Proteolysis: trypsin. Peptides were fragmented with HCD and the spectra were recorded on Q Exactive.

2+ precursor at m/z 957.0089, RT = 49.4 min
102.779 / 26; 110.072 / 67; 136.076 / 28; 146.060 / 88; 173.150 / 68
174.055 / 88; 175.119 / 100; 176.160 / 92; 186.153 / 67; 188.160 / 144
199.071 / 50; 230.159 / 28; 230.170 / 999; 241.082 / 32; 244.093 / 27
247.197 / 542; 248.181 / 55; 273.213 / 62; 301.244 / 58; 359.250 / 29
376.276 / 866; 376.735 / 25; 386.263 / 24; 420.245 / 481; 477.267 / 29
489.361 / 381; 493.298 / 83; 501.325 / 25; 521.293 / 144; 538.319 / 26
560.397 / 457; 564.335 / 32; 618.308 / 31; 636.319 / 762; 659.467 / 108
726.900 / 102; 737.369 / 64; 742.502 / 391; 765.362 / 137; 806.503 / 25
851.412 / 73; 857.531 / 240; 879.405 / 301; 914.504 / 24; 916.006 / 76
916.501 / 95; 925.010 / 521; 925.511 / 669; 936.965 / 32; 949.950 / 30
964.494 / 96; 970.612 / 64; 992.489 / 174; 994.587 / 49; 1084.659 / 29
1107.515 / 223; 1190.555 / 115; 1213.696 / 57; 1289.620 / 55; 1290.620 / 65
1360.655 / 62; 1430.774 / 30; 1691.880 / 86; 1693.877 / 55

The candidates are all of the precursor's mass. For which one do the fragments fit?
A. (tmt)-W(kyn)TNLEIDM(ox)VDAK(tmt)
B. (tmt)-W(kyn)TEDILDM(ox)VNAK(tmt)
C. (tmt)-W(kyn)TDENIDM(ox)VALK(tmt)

The answer is C.

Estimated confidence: 0.90
Fragment matches:
230.170  tag ion
376.276  y1
636.319  b3
925.511  precursor-64(2+)+i
925.010  precursor-64(2+)
420.245  b1
560.397  y3
742.502  y5-64
489.361  y2
879.405  b5
857.531  y6-64
1107.515  b7
992.489  b6
521.293  b2
765.362  b4
1190.555  b8-64
659.467  y4
964.494  a6
493.298  a2
851.412  a5
1290.620  b9-64+i
970.612  y7-64
737.369  a4
1360.655  b10-64
1213.696  y9-64
1289.620  b9-64
618.308  b3-18
359.250  y1-17
1084.659  y8-64
244.093  internal EN
806.503  y5